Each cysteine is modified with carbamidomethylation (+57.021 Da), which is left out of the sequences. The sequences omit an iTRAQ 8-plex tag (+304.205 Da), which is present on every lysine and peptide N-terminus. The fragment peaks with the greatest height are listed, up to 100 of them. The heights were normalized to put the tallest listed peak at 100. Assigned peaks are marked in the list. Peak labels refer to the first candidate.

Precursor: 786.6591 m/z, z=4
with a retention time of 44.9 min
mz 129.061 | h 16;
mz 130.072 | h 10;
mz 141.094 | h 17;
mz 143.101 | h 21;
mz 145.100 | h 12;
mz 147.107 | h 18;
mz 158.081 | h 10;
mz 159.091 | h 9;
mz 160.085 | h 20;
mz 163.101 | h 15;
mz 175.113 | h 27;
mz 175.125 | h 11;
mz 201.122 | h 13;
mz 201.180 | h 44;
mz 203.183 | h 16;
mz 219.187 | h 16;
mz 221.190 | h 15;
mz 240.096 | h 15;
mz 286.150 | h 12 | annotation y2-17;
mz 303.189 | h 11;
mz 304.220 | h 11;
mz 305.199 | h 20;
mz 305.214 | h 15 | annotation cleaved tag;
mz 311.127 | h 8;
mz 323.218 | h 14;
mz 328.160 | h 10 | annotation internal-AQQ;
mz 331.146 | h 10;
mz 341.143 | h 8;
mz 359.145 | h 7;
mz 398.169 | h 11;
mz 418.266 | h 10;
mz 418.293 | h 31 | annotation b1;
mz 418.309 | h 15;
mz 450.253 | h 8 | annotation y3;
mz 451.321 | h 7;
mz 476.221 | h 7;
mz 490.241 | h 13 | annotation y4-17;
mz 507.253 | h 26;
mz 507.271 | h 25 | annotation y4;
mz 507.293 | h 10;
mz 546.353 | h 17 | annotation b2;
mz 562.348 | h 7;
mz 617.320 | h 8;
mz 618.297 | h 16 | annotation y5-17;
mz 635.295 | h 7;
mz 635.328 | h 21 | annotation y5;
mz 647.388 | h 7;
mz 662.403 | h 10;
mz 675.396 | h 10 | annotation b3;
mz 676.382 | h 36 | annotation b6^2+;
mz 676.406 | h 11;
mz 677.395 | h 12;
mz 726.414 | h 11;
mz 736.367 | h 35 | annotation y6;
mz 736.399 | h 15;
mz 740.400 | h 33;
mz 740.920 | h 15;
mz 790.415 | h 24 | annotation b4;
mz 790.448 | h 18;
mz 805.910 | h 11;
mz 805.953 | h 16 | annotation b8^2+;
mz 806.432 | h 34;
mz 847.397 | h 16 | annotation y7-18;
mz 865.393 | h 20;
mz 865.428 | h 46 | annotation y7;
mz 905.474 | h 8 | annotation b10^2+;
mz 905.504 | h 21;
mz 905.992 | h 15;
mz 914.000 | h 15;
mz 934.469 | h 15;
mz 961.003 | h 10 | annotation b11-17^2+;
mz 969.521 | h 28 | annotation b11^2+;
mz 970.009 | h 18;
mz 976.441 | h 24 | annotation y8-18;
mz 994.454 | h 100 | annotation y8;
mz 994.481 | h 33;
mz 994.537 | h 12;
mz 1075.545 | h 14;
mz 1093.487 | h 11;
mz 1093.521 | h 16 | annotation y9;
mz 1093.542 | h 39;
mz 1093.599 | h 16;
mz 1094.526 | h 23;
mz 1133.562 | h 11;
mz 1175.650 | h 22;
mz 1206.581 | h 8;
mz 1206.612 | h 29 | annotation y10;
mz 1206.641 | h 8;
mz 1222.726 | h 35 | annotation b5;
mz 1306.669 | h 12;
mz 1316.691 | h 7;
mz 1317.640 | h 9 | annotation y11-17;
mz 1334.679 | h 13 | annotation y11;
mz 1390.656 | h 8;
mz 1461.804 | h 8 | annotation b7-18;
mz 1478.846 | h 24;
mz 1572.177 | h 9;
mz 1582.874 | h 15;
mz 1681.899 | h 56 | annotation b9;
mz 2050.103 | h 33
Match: LQEDKEQMAQQLVEETQGFQR
Probability: 99%
Theoretical neutral mass: 3142.6178 Da; Error: -3.4 ppm; Protein's organism: Mus musculus

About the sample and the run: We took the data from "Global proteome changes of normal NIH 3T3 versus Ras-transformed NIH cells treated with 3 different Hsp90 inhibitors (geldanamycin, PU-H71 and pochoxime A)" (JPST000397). This sample is of Mus musculus origin. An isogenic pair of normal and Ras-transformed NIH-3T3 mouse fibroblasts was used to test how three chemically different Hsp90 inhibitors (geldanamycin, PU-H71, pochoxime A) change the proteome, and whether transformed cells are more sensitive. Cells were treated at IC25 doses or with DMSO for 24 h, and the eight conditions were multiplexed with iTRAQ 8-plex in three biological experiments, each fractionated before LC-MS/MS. Experimental condition: material: cultured fibroblast cells; time: 24 h treatment; medium: DMEM with 10% fetal bovine serum; mixed in run: normal NIH-3T3 and Ras-transformed NIH-3T3 cells treated with vehicle (DMSO), geldanamycin, PU-H71 or pochoxime A. Digest: trypsin. Spectra from TripleTOF 5600.